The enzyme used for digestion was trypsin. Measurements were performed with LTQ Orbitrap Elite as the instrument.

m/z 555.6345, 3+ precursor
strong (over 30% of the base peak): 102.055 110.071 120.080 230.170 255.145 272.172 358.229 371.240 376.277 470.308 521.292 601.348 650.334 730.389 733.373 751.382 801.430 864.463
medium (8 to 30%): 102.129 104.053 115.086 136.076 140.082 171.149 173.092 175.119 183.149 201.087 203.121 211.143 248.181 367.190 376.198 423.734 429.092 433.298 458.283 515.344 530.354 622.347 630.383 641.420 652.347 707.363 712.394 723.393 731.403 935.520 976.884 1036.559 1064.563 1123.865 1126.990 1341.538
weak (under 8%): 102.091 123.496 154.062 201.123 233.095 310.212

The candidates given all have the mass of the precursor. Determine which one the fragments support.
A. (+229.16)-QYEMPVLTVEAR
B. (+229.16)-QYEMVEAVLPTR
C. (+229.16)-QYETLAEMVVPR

(+229.16)-QYETLAEMVVPR, option C. Count of matched b and y ions: 4 for A, 4 for B and 12 for C.

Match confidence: 99%
What each peak is: 751.38 -> b(4), 470.31 -> y(4), 601.35 -> y(5), 650.33 -> b(3), 801.43 -> y(7), 255.15 -> y(2)-NH3, 230.17 -> tag ion, 733.37 -> b(4)-H2O, 272.17 -> y(2), 102.06 -> immonium E, 730.39 -> y(6), 371.24 -> y(3), 521.29 -> b(2), 358.23 -> b(1), 864.46 -> b(5), 175.12 -> y(1), 136.08 -> immonium Y, 201.09 -> AE internal, 104.05 -> immonium M, 173.09 -> AE-CO internal